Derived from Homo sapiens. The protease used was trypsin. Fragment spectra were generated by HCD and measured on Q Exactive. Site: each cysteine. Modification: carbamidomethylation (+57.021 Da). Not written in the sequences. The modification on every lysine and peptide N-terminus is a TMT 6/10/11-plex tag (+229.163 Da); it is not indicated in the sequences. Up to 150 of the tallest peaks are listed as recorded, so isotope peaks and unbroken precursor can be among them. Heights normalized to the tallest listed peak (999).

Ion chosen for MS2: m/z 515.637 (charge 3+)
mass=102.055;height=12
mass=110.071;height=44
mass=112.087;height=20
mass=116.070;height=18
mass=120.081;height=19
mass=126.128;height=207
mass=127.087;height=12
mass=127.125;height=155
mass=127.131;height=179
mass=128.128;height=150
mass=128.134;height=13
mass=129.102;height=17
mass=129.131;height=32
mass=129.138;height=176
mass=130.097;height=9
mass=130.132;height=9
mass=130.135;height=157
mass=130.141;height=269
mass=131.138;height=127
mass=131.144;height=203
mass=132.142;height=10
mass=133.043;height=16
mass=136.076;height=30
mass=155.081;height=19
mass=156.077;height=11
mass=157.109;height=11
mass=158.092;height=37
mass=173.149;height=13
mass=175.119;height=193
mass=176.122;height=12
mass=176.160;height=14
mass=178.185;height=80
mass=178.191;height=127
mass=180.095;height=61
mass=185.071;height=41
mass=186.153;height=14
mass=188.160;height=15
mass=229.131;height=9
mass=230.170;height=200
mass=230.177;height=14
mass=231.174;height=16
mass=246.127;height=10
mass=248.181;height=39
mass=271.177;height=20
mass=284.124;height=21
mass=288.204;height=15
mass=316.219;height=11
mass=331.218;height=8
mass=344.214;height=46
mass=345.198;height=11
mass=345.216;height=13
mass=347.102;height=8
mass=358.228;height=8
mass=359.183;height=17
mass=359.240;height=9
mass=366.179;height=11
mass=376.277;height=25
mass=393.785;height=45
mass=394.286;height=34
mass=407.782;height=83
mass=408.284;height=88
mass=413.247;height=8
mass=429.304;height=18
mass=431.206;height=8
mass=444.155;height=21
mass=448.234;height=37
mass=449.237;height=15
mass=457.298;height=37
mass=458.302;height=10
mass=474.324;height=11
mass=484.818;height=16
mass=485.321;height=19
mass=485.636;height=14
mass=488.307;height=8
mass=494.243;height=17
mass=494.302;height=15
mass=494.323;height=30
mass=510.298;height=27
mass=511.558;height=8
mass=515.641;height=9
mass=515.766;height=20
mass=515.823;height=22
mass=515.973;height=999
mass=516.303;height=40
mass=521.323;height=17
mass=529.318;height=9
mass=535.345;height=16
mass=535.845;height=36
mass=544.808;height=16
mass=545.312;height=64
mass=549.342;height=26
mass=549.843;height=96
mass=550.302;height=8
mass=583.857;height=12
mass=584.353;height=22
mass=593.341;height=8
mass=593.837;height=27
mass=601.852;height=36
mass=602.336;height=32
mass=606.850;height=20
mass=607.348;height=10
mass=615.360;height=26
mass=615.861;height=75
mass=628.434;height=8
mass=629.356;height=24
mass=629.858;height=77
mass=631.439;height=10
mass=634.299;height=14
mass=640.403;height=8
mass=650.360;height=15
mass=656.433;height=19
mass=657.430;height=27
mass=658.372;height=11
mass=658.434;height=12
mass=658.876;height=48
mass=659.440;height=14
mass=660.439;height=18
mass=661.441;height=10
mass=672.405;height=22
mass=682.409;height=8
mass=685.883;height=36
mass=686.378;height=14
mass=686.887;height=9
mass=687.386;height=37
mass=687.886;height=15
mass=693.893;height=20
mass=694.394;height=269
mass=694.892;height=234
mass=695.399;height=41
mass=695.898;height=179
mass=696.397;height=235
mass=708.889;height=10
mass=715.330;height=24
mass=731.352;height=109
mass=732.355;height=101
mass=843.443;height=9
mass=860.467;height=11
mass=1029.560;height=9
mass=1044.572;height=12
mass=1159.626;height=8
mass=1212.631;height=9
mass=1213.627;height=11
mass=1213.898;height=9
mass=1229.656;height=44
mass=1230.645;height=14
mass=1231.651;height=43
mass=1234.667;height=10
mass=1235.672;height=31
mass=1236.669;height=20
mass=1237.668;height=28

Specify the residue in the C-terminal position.
R (arginine).

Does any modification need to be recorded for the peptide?
No modifications to list.

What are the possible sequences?
NLKPGECLR (confidence 99%)

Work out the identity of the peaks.
102.055 is immonium E | 112.087 is immonium R-NH3 | 126.128 is reporter | 127.125 is reporter | 127.131 is reporter | 128.128 is reporter | 128.134 is reporter | 129.131 is reporter | 129.138 is reporter | 130.132 is reporter | 130.135 is reporter | 130.141 is reporter | 131.138 is reporter | 131.144 is reporter | 132.142 is reporter 13C | 133.043 is immonium C(cam) | 157.109 is y1-H2O | 158.092 is y1-NH3 | 175.119 is y1 | 176.122 is y1 13C | 230.170 is whole tag | 231.174 is whole tag 13C | 271.177 is y2-NH3 | 284.124 is internal PGE | 288.204 is y2 | 316.219 is a1 | 344.214 is b1 | 345.216 is b1 13C | 347.102 is internal GEC | 366.179 is y6²⁺ | 407.782 is b3²⁺ | 429.304 is a2 | 431.206 is y3-NH3 | 444.155 is internal PGEC | 448.234 is y3 | 449.237 is y3 13C | 457.298 is b2 | 458.302 is b2 13C | 484.818 is b5²⁺ | 485.321 is b5²⁺ 13C | 515.641 is precursor³⁺ | 544.808 is y7²⁺ | 549.342 is b6²⁺ | 629.356 is b7²⁺ | 634.299 is y5 | 731.352 is y6 | 732.355 is y6 13C

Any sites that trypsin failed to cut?
Count: 0.

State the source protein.
Galectin-1 (LGALS1, P09382), residues 11 to 19.